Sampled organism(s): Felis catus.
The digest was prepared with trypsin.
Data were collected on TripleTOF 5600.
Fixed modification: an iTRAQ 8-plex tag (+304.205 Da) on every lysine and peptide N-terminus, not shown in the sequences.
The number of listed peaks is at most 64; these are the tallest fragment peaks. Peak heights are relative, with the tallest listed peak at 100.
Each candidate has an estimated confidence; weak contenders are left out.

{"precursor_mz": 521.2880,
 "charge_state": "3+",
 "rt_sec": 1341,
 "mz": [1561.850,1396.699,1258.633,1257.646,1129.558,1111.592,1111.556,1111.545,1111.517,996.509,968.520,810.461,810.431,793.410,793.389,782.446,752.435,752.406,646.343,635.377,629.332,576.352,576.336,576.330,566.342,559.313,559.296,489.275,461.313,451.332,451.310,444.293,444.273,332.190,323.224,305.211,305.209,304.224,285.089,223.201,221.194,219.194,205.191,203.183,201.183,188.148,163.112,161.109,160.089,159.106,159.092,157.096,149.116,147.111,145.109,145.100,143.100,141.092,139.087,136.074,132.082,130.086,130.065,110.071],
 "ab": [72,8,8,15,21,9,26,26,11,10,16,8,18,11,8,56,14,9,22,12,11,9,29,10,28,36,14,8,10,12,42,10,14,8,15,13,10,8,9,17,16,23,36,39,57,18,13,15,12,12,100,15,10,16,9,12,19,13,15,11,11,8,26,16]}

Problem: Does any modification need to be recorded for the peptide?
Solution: None to report.

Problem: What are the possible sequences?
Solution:
1) RDSFWDK 0.99

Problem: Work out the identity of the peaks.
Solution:
* 159.09 = immonium W
* 305.21 = whole tag
* 332.19 = b3^2+
* 451.31 = y1
* 461.31 = b1
* 559.31 = b2-NH3
* 566.34 = y2
* 576.34 = b2
* 635.38 = a3
* 646.34 = b3-NH3
* 752.44 = y3
* 782.45 = a4
* 793.41 = b4-NH3
* 810.43 = b4
* 968.52 = y5-H2O
* 996.51 = b5
* 1111.55 = b6
* 1561.85 = precursor

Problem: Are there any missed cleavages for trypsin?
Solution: No cut occurred after R1, so the count is 1.